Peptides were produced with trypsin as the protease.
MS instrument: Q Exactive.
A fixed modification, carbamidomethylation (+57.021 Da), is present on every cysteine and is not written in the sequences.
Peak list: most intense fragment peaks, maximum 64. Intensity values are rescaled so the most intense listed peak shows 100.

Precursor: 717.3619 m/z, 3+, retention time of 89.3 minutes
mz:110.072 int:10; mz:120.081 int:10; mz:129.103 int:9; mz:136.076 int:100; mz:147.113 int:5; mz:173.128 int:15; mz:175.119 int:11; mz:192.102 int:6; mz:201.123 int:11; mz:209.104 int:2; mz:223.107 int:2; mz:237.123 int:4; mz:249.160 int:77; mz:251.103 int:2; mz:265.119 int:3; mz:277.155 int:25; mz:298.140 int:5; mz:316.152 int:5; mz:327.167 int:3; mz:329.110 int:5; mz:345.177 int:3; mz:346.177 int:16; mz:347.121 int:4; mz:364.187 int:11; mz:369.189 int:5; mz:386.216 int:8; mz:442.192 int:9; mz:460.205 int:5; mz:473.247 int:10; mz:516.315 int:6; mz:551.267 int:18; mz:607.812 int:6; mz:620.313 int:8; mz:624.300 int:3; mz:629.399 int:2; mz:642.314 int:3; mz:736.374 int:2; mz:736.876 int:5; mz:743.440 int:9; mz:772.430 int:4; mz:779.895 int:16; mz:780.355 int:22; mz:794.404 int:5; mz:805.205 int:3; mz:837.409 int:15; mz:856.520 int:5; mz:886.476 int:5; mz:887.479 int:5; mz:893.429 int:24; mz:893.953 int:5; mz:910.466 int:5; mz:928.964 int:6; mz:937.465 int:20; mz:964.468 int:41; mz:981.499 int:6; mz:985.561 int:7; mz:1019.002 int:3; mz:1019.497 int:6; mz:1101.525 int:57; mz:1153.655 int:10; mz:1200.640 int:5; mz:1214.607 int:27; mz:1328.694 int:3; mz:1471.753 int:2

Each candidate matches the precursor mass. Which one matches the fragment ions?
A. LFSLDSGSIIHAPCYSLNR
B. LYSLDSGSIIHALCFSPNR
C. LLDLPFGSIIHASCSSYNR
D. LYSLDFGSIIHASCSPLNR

Option: B; peptide: LYSLDSGSIIHALCFSPNR. The b and y ions that match come to 2 for A, 21 for B, 2 for C and 8 for D.

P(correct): 99%
Assignments: imm H at 110.07; imm F at 120.08; imm Y at 136.08; int SL-CO at 173.13; y1 at 175.12; int SL at 201.12; int HA at 209.10; int YS-CO at 223.11; y4++ at 237.12; a2 at 249.16; int YS at 251.10; b2 at 277.16; int SLD-H2O at 298.14; int SLD at 316.15; int SGSI at 345.18; b3-H2O at 346.18; int DSGS at 347.12; b3 at 364.19; y3-NH3 at 369.19; y3 at 386.22; y4 at 473.25; y9++ at 551.27; y10++ at 607.81; y5 at 620.31; y13++ at 736.37; y14++ at 779.90; y6 at 780.36; y15++ at 837.41; y7 at 893.43; y16++ at 893.95; y17-NH3++ at 928.96; y17++ at 937.47; y8 at 964.47; y18++ at 1019.00; y18++ isotope at 1019.50; y9 at 1101.53; y10 at 1214.61; y13 at 1471.75